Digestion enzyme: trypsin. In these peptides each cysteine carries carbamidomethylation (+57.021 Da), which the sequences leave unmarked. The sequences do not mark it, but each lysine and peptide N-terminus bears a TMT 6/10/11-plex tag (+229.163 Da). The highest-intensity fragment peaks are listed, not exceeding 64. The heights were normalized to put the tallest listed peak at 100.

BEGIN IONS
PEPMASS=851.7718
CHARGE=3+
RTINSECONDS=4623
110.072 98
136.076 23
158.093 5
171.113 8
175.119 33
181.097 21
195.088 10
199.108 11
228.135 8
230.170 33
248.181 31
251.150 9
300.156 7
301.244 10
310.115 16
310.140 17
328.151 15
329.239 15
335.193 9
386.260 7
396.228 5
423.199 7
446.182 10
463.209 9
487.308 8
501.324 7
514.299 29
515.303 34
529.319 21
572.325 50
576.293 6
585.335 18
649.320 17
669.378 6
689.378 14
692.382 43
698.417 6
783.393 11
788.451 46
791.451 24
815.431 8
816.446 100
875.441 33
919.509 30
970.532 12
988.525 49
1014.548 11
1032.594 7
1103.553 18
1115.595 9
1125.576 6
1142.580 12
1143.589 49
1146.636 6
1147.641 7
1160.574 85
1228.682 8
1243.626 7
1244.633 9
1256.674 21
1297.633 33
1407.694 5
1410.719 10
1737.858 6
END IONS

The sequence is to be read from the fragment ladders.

The precursor, m/z 851.7718 with charge state 3+, has neutral mass 2552.294 Da.

y series, read from the C-terminus, beginning at water plus a proton (19.018):
y1 175.119: +156.101 = R
y3 463.209: +288.090 = maybe C(+57.02) + Q; order not shown
y4 576.293: +113.084 = L/I
y5 689.378: +113.085 = L/I
y? 875.441: +186.063 = maybe W, or A + D, or E + G; order not shown
y? 988.525: +113.084 = L/I
y? 1103.553: +115.028 = D
y? 1160.574: +57.021 = G
y? 1297.633: +137.059 = H
y? 1410.719: +113.086 = L/I
y? 1737.858: +327.139 = an open gap
From the final y ion to the whole peptide (MH+): 815.44 = an open gap

The b series is read from the N-terminus and starts from a proton (1.007):
b1 329.239: +328.232 = V with the terminal +229.16
b2 386.260: +57.021 = G
b3 515.303: +129.043 = E
b4 572.325: +57.022 = G
b5 669.378: +97.053 = P
b6 816.446: +147.068 = F
b8 1014.548: +198.102 = maybe P + T; order not shown
b9 1143.589: +129.041 = E
b10 1256.674: +113.085 = L/I

What the steps support is VGEGPF{198.102}ELHGDL{186.063}LL{288.090}R; they leave the rest open. Leu and Ile weigh the same, so both are written L.

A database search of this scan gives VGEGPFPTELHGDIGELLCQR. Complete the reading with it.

Gap 198.102 -> PT (198.100)
Gap 186.063 -> GE (186.064)
Gap 288.090 -> C(+57.02)Q (288.089)
The peptide's calculated mass is 2552.290 Da.

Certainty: almost certain, 99%
Fragment annotation: imm. H at 110.072; y1-NH3+ at 158.093; int(IG) at 171.113; y1+ at 175.119; int(PT-H2O) at 181.097; int(HG) at 195.088; int(PT) at 199.108; whole tag at 230.170; int(LH) at 251.150; int(IGE) at 300.156; a1+ at 301.244; int(HGD) at 310.115; int(PTE-H2O) at 310.140; int(PTE) at 328.151; b1+ at 329.239; b2+ at 386.260; int(LHGD) at 423.199; y3-NH3+ at 446.182; y3+ at 463.209; a3+ at 487.308; b3+ at 515.303; b4+ at 572.325; y4+ at 576.293; y11++ at 649.320; b5+ at 669.378; y5+ at 689.378; b13++ at 783.393; a6+ at 788.451; b6+ at 816.446; y7+ at 875.441; y8+ at 988.525; b8+ at 1014.548; y9+ at 1103.553; a9+ at 1115.595; b9-H2O+ at 1125.576; b9+ at 1143.589; y10+ at 1160.574; a10+ at 1228.682; b10+ at 1256.674; y11+ at 1297.633; y12+ at 1410.719; y15+ at 1737.858
Likely also present: EGIYVQINYTGDGSQIAPLER, charge 3, m/z 851.44; its peaks: y4+ at 514.299; b3+ at 529.319; y5+ at 585.335; b4+ at 692.382; y6+ at 698.417; b5+ at 791.451; b6+ at 919.509; y9+ at 970.532; b7+ at 1032.594; y11+ at 1142.580; b8+ at 1146.636; y12+ at 1243.626